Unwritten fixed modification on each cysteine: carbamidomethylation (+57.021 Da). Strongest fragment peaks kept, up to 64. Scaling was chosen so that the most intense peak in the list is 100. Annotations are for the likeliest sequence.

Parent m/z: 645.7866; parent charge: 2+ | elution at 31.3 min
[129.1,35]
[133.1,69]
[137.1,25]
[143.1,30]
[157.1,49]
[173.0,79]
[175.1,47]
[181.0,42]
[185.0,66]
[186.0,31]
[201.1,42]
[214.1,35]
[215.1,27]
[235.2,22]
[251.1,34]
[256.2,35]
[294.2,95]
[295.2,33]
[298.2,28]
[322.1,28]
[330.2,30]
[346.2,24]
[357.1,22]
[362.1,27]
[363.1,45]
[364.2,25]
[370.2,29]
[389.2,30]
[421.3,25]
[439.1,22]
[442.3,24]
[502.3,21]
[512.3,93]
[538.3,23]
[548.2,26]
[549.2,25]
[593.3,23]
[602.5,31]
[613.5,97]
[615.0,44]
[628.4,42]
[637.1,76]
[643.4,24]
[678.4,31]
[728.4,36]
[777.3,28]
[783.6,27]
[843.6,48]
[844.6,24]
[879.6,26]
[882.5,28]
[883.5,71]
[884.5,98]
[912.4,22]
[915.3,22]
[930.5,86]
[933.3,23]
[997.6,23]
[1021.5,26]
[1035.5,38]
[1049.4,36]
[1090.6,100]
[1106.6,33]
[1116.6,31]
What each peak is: 185.0 [y1 +R[Label:13C(6)15N(4)]] | 512.3 [y4 +PMV] | 613.5 [y5 +T] | 728.4 [y6 +D] | 843.6 [y7 +D] | 930.5 [y8 +S] | 1090.6 [y9 +C] | 602.5 [y10 2+ +L] | 201.1 [b2 +SL] | 678.4 [b6] | 1106.6 [b10] | 912.4 [y8-H2O] | 173.0 [a2] | 637.1 [prec-H2O 2+] | 844.6 [y7 isotope]
First choice: SLCSDDTPMVR[Label:13C(6)15N(4)] [very high]
Precursor mass error: -2.6 ppm
Explained intensity: 34%
Taxon: Homo sapiens
Residues the ladder does not order: P8-V10

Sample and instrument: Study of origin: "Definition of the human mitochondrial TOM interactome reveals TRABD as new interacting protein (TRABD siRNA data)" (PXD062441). Sampled organism(s): Homo sapiens. Conditions of this sample: strain: HEK293 Flp-In T-REx; material: whole cell lysate; medium: SILAC DMEM high glucose with 10% dialyzed FBS; time: 72 h after siRNA transfection; silac mix: TRABD siRNA versus non-targeting siRNA. Proteolytic enzyme: trypsin. Instrument: Orbitrap Ascend, HCD. Fragment m/z values are accurate only to about 0.5.